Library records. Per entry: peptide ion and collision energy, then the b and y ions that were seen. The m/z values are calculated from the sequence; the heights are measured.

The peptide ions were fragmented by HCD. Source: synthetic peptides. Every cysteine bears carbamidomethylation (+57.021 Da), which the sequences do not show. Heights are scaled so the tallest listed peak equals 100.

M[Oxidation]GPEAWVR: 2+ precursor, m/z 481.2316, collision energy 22
175.119/22.78 [y1]  205.064/46.58 [b2]
274.187/23.58 [y2]  302.117/3.02 [b3]
379.203/100.00 [y6^2]  407.714/5.95 [y7^2]
431.159/11.43 [b4]  460.267/43.36 [y3]
502.197/12.34 [b5]  531.304/36.33 [y4]
660.346/11.11 [y5]  688.276/6.27 [b6]
757.399/74.12 [y6]  787.344/8.27 [b7]
814.421/34.42 [y7]

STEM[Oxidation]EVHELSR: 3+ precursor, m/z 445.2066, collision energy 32
175.119/15.43 [y1]  189.087/28.27 [b2]
262.151/18.05 [y2]  318.130/1.13 [b3]
321.172/54.54 [y5^2]  370.706/23.11 [y6^2]
375.235/38.48 [y3]  435.227/16.37 [y7^2]
504.278/76.71 [y4]  508.745/47.61 [y8^2]
573.266/25.98 [y9^2]  623.790/8.98 [y10^2]
641.337/100.00 [y5]  740.405/28.86 [y6]
869.448/30.10 [y7]  1016.483/1.94 [y8]

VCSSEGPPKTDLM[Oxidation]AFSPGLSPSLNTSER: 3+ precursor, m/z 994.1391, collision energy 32
175.119/25.63 [y1]  260.106/23.95 [b2]
347.138/8.05 [b3]  391.194/6.18 [y3]
452.230/7.95 [y8^2]  492.241/5.73 [y4]
606.284/15.37 [y5]  629.325/36.55 [y12^2]
672.841/6.55 [y13^2]  719.368/10.77 [y6]
806.400/15.97 [y7]  903.453/100.00 [y8]
990.485/57.91 [y9]  1103.569/12.10 [y10]
1158.510/15.66 [b11]  1160.591/26.10 [y11]
1257.643/96.00 [y12]  1344.675/32.79 [y13]

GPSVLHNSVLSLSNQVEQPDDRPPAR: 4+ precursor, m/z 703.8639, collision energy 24
175.119/4.19 [y1]  298.685/4.00 [y5^2]
356.198/7.28 [y6^2]  446.238/6.99 [b9^2]
462.238/9.79 [y8^2]  502.780/4.96 [b10^2]
526.268/9.67 [y9^2]  546.296/10.99 [b11^2]
574.624/8.69 [y15^3]  590.789/48.12 [y10^2]
596.363/5.70 [y5]  602.838/7.94 [b12^2]
603.634/5.55 [y16^3]  640.323/51.86 [y11^2]
641.329/11.24 [y17^3]  646.354/11.73 [b13^2]
703.363/42.75 [y19^3]  703.375/42.75 [b14^2]
761.374/58.64 [y13^2]  767.405/11.69 [b15^2]
792.400/3.57 [b8]  804.890/100.00 [y14^2]
861.432/20.35 [y15^2]  891.468/17.44 [b9]
904.948/48.12 [y16^2]  961.490/20.94 [y17^2]
1004.552/14.22 [b10]  1091.584/10.30 [b11]
1204.668/6.57 [b12]

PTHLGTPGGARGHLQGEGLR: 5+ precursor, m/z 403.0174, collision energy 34
168.587/8.39 [b3^2]  175.119/54.00 [y1]
199.108/9.74 [b2]  225.129/8.23 [b4^2]
253.640/14.72 [b5^2]  288.203/4.94 [y2]
304.164/7.56 [b6^2]  336.167/46.90 [b3]
345.224/55.57 [y3]  398.555/5.41 [y11^3]
468.920/58.20 [y14^3]  474.267/11.35 [y4]
506.272/13.46 [b5]  513.271/6.99 [b16^3]
523.281/7.06 [b11^2]  531.289/100.00 [y5]
607.320/8.34 [b6]  620.321/9.00 [b13^2]
625.839/9.67 [y12^2]  654.350/68.31 [y13^2]
659.347/43.51 [y6]  702.876/30.15 [y14^2]

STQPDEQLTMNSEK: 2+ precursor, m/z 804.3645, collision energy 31
147.113/3.93 [y1]  189.087/4.70 [b2]
477.230/7.20 [y4]  608.271/14.79 [y5]
646.295/37.99 [y11^2]  709.319/31.37 [y6]
710.325/6.23 [y12^2]  822.403/21.20 [y7]
950.461/13.13 [y8]  1079.504/13.31 [y9]
1194.531/5.25 [y10]  1291.583/100.00 [y11]

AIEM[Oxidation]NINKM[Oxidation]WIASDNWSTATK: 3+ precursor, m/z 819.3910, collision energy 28
147.113/11.63 [y1]  185.128/15.93 [b2]
314.171/4.09 [b3]  319.198/5.51 [y3]
420.245/10.95 [y4]  465.739/6.56 [b8^2]
507.277/15.78 [y5]  539.257/10.24 [b9^2]
575.249/4.79 [b5]  632.297/26.29 [b10^2]
688.333/9.22 [b6]  688.839/7.20 [b11^2]
693.357/9.97 [y6]  802.376/11.74 [b7]
807.400/14.44 [y7]  922.427/17.27 [y8]
930.471/14.01 [b8]  998.483/6.68 [y17^2]
1009.458/45.95 [y9]  1077.507/22.71 [b9]
1080.496/100.00 [y10]  1136.522/12.50 [y19^2]
1193.580/16.09 [y11]  1263.586/8.95 [b10]
1379.659/7.23 [y12]

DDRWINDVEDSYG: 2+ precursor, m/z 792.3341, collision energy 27
239.103/93.36 [y2]  326.135/10.56 [y3]
387.162/18.30 [b3]  441.162/5.59 [y4]
458.201/36.72 [b7^2]  507.736/23.79 [b8^2]
572.257/20.95 [b9^2]  573.242/22.02 [b4]
629.770/9.95 [b10^2]  673.286/31.18 [b11^2]
686.326/68.75 [b5]  800.369/39.06 [b6]
915.396/83.06 [b7]  1014.464/100.00 [b8]
1143.506/65.19 [b9]  1258.533/56.10 [b10]
1345.566/91.60 [b11]

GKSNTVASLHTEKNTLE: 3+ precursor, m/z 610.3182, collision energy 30
148.060/40.48 [y1]  186.124/100.00 [b2]
261.145/25.56 [y2]  273.156/17.64 [b3]
362.192/3.51 [y3]  387.199/5.79 [b4]
486.243/24.65 [y8^2]  488.246/9.10 [b5]
498.267/25.68 [b10^2]  542.785/3.93 [y9^2]
548.791/4.94 [b11^2]  586.301/10.49 [y10^2]
587.315/10.24 [b6]  613.312/10.80 [b12^2]
621.820/16.58 [y11^2]  658.352/7.80 [b7]
671.354/20.47 [y12^2]  677.360/7.07 [b13^2]
721.878/17.33 [y13^2]  733.373/11.20 [y6]
734.381/10.44 [b14^2]  745.384/10.00 [b8]
778.899/16.06 [y14^2]  784.905/18.70 [b15^2]
822.415/68.07 [y15^2]  834.420/35.38 [y7]
841.447/15.36 [b16^2]  858.468/16.33 [b9]
971.479/20.01 [y8]  1171.595/6.16 [y10]
1242.632/7.41 [y11]

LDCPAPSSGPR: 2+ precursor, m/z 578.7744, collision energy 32
175.119/4.28 [y1]  229.118/11.85 [b2]
300.659/5.31 [y6^2]  336.177/2.28 [y7^2]
384.704/9.05 [y8^2]  389.149/24.08 [b3]
416.225/1.93 [y4]  464.719/34.62 [y9^2]
503.257/4.91 [y5]  522.232/2.24 [y10^2]
557.239/2.68 [b5]  600.310/43.02 [y6]
671.347/11.02 [y7]  768.400/100.00 [y8]
928.431/9.97 [y9]  1043.458/4.79 [y10]

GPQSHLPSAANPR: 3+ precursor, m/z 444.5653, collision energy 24
155.081/13.61 [b2]  175.119/2.44 [y1]
229.130/1.75 [y4^2]  254.119/2.80 [b5^2]
264.648/2.80 [y5^2]  272.172/12.21 [y2]
283.140/3.38 [b3]  310.661/9.92 [b6^2]
356.690/100.00 [y7^2]  359.188/8.74 [b7^2]
370.172/1.45 [b4]  386.215/13.50 [y3]
402.704/9.76 [b8^2]  413.233/6.58 [y8^2]
438.222/14.18 [b9^2]  457.252/27.39 [y4]
473.741/5.10 [b10^2]  481.762/3.95 [y9^2]
507.231/15.42 [b5]  525.278/23.86 [y10^2]
528.289/18.71 [y5]  530.762/2.32 [b11^2]
589.307/32.76 [y11^2]  615.321/24.88 [y6]
620.315/38.67 [b6]  712.374/40.28 [y7]
804.400/2.08 [b8]  825.458/2.35 [y8]
875.437/1.93 [b9]

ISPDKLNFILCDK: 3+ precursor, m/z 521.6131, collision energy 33
147.113/15.22 [y1]  201.123/57.91 [b2]
262.140/23.90 [y2]  268.131/1.36 [y4^2]
324.673/1.29 [y5^2]  422.170/47.34 [y3]
458.250/1.25 [b8^2]  535.254/83.35 [y4]
541.298/7.18 [b5]  575.818/33.96 [y9^2]
633.332/23.23 [y10^2]  648.339/29.22 [y5]
681.858/100.00 [y11^2]  725.374/44.78 [y12^2]
768.425/1.77 [b7]  795.407/22.79 [y6]
909.450/46.66 [y7]  915.493/6.62 [b8]
1022.534/36.25 [y8]  1028.578/2.64 [b9]
1150.629/8.75 [y9]  1265.656/9.61 [y10]

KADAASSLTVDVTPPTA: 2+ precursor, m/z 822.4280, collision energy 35
191.103/3.43 [y2]  200.139/0.57 [b2]
288.155/21.24 [y3]  315.166/1.15 [b3]
385.208/100.00 [y4]  423.222/0.88 [b9^2]
457.241/2.70 [b5]  486.256/3.13 [y5]
530.269/1.25 [b11^2]  544.273/1.91 [b6]
579.804/0.47 [b12^2]  630.328/1.33 [b13^2]
631.305/2.03 [b7]  727.380/1.21 [b15^2]
744.389/3.48 [b8]  845.436/3.64 [b9]
944.505/3.45 [b10]  1059.532/4.68 [b11]
1158.600/2.41 [b12]  1259.648/3.74 [b13]

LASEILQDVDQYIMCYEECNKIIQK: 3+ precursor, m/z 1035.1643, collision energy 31
147.113/10.40 [y1]  185.128/50.15 [b2]
272.160/26.93 [b3]  275.171/30.13 [y2]
388.255/44.63 [y3]  401.203/100.00 [b4]
501.340/17.92 [y4]  514.287/57.57 [b5]
627.371/12.82 [b6]  629.434/8.77 [y5]
742.847/7.65 [y11^2]  743.477/7.45 [y6]
808.367/11.76 [y12^2]  864.910/8.98 [y13^2]
870.457/4.38 [b8]  903.508/11.57 [y7]
946.441/8.13 [y14^2]  1010.470/9.34 [y15^2]
1032.551/13.26 [y8]  1067.984/14.59 [y16^2]
1117.518/12.60 [y17^2]  1161.593/17.92 [y9]
1175.032/34.42 [y18^2]  1239.061/17.77 [y19^2]
1295.603/25.49 [y20^2]  1324.657/17.63 [y10]
1358.619/6.52 [b22^2]  1484.687/29.13 [y11]
1615.728/30.91 [y12]  1728.812/9.78 [y13]